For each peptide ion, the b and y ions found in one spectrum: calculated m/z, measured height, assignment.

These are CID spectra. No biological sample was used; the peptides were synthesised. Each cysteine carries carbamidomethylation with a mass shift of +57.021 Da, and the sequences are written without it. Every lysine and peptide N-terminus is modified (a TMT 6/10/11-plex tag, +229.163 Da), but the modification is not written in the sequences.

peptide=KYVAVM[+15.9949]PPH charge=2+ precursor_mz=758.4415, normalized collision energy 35
253.130 [4.0] = y2
350.182 [53.0] = y3
460.802 [2.0] = b4^2+
497.218 [10.0] = y4
510.336 [8.0] = b5^2+
583.854 [44.0] = b6^2+
587.428 [5.0] = b1
596.286 [2.0] = y5
632.380 [10.0] = b7^2+
667.323 [6.0] = y6
680.907 [5.0] = b8^2+
849.560 [7.0] = b3
920.597 [9.0] = b4
929.455 [2.0] = y8
1019.665 [29.0] = b5
1166.701 [100.0] = b6
1360.806 [2.0] = b8

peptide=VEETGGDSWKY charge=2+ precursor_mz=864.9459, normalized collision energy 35
329.239 [6.0] = b1
458.281 [12.0] = b2
539.339 [8.0] = y2
571.788 [3.0] = y8^2+
587.324 [10.0] = b3
688.371 [10.0] = b4
700.830 [4.0] = y10^2+
725.418 [5.0] = y3
745.393 [5.0] = b5
774.409 [100.0] = b10^2+
802.414 [3.0] = b6
812.450 [44.0] = y4
917.441 [42.0] = b7
927.477 [3.0] = y5
984.499 [4.0] = y6
1004.473 [3.0] = b8
1041.520 [7.0] = y7
1142.568 [13.0] = y8
1190.553 [3.0] = b9
1271.611 [7.0] = y9
1400.653 [10.0] = y10

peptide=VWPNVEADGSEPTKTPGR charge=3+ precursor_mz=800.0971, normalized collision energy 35
329.239 [13.7] = b1
394.253 [1.2] = y5^2+
430.241 [2.5] = y4
493.303 [21.3] = y7^2+
515.318 [18.8] = b2
557.825 [1.2] = y8^2+
601.341 [2.5] = y9^2+
612.371 [3.8] = b3
629.851 [100.0] = y10^2+
687.365 [5.0] = y11^2+
722.883 [11.2] = y12^2+
726.414 [7.5] = b4
787.499 [3.8] = y5
825.482 [5.0] = b5
836.939 [2.5] = y14^2+
888.546 [1.2] = y6
893.960 [2.5] = y15^2+
942.487 [36.3] = y16^2+
954.525 [10.0] = b6
985.025 [5.0] = b14^2+
985.599 [16.2] = y7
1025.562 [3.8] = b7
1035.549 [40.0] = b15^2+
1112.586 [7.5] = b17^2+
1114.642 [2.5] = y8
1140.589 [47.5] = b8
1197.610 [1.2] = b9
1201.674 [1.2] = y9
1258.695 [6.2] = y10
1284.642 [1.2] = b10
1373.722 [2.5] = y11
1413.685 [8.8] = b11
1444.759 [2.5] = y12